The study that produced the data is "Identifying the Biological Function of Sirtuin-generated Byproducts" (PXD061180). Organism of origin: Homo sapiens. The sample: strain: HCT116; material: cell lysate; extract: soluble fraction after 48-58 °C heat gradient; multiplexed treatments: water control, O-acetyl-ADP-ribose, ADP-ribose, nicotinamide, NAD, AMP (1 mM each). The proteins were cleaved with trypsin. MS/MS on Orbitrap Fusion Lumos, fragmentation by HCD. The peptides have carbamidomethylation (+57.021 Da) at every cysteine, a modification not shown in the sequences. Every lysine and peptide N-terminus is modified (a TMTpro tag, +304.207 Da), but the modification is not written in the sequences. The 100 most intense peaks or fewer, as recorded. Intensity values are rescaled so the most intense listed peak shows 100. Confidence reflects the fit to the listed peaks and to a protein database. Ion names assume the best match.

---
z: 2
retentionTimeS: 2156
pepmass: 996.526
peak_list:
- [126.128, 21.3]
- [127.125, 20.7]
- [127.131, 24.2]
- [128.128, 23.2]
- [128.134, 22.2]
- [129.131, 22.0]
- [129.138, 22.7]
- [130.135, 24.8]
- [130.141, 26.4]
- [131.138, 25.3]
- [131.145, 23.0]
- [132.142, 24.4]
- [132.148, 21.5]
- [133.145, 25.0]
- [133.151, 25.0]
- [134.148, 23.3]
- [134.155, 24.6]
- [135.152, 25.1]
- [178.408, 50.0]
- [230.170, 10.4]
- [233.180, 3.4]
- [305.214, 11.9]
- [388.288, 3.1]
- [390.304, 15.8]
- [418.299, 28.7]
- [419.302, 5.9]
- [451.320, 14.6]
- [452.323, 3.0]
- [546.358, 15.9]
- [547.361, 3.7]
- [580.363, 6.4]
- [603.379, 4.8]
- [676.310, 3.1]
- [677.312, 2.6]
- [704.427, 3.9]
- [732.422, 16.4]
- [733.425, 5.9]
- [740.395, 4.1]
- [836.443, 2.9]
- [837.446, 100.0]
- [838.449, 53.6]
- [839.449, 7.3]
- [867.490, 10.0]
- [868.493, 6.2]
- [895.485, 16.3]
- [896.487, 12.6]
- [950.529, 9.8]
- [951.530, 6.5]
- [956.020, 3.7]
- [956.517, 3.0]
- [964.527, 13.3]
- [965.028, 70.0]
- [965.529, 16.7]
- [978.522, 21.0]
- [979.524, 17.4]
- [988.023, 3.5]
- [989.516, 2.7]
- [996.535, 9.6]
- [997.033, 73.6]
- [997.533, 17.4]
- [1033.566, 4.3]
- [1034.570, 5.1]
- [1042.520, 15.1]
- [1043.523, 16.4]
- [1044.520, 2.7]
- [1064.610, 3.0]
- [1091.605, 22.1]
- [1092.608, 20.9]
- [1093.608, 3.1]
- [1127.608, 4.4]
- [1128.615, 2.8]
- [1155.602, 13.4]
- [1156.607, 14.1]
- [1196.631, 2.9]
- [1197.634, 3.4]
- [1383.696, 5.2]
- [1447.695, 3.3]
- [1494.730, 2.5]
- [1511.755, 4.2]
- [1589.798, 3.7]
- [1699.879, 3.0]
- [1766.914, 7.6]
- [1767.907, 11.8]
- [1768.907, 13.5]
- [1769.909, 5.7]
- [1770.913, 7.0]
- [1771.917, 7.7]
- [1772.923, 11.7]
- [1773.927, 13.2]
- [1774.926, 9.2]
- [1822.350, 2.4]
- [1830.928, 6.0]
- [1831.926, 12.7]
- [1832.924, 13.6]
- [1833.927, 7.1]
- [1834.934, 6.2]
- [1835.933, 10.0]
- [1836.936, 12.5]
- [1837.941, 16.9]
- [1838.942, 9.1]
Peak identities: 126.128 (reporter ion), 127.125 (reporter ion), 127.131 (reporter ion), 128.128 (reporter ion), 128.134 (reporter ion), 129.131 (reporter ion), 129.138 (reporter ion), 130.135 (reporter ion), 130.141 (reporter ion), 131.138 (reporter ion), 131.145 (reporter ion), 132.142 (reporter ion), 132.148 (reporter ion), 133.145 (reporter ion), 133.151 (reporter ion), 134.148 (reporter ion), 134.155 (reporter ion), 135.152 (reporter ion), 305.214 (tag ion), 390.304 (a1), 418.299 (b1), 419.302 (b1 isotope), 451.320 (y1), 452.323 (y1 isotope), 546.358 (b2), 547.361 (b2 isotope), 580.363 (y2), 603.379 (b3), 704.427 (a4), 732.422 (b4), 733.425 (b4 isotope), 740.395 (y3), 837.446 (y4), 838.449 (y4 isotope), 839.449 (y4 2nd isotope), 867.490 (a5), 868.493 (a5 isotope), 895.485 (b5), 896.487 (b5 isotope), 950.529 (y5), 951.530 (y5 isotope), 964.527 (precursor-CH4SO²⁺), 978.522 (b6-CH4SO), 979.524 (b6-CH4SO isotope), 1033.566 (y6-CH4SO), 1034.570 (y6-CH4SO isotope), 1042.520 (b6), 1043.523 (b6 isotope), 1044.520 (b6 2nd isotope), 1091.605 (b7-CH4SO), 1092.608 (b7-CH4SO isotope), 1093.608 (b7-CH4SO 2nd isotope), 1127.608 (a7), 1128.615 (a7 isotope), 1155.602 (b7), 1156.607 (b7 isotope), 1196.631 (y7-CH4SO), 1197.634 (y7-CH4SO isotope)
Possible sequences:
1. IQGEYM(+15.99)IPCEK 0.99
Mods: oxidation on M6
Elemental formula: C75[13C]14H144N16[15N]4O26S2
Monoisotopic mass: 1991.0353 Da
Share of listed intensity explained: 67%
Bond coverage: 10 of 10
Order not shown by the fragments: none